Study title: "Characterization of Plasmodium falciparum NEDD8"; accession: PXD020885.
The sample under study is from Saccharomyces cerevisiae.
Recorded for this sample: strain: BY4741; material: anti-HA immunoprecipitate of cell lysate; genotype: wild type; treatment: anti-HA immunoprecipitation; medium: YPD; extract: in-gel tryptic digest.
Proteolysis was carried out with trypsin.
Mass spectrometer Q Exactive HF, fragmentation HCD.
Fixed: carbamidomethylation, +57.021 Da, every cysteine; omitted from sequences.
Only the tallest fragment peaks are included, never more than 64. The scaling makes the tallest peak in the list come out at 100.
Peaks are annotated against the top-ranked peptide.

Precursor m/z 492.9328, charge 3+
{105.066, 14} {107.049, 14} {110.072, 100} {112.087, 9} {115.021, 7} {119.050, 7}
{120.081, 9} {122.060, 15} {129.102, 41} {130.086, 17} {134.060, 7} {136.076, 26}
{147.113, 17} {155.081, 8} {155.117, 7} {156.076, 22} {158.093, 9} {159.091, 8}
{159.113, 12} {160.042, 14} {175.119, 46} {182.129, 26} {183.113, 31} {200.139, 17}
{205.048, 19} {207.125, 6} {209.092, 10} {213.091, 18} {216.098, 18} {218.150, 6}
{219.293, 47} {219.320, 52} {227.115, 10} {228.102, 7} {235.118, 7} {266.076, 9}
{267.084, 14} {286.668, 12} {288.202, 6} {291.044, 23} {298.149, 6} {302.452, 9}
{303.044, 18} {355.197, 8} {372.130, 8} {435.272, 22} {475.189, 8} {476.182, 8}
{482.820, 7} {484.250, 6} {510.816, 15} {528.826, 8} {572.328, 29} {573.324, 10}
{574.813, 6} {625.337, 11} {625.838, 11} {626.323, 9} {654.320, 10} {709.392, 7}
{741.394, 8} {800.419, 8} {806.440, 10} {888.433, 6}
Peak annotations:
- immonium H, 110.072
- y1, 175.119
- y4, 572.328
- y3, 435.272
- a2, 200.139
- y4++, 286.668
- y10++ iso1, 625.838
- y10++, 625.337
- b6-NH3, 654.320
- y6, 806.440
- immonium R-NH3, 112.087
- immonium F, 120.081
- y1-NH3, 158.093
- y5++, 355.197
- y5, 709.392
- b8-NH3, 888.433
- y9++, 574.813
- y2, 288.202
Peptide: QVTGREPHHFLR (0.99)
PTMs: none | Calculated monoisotopic mass: 1475.7746 Da | Precursor mass error: +1.3 ppm | Share of listed intensity explained: 33% | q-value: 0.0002 | From protein: Tryptophan--tRNA ligase, cytoplasmic (WRS1, Q12109) | Taxon: Saccharomyces cerevisiae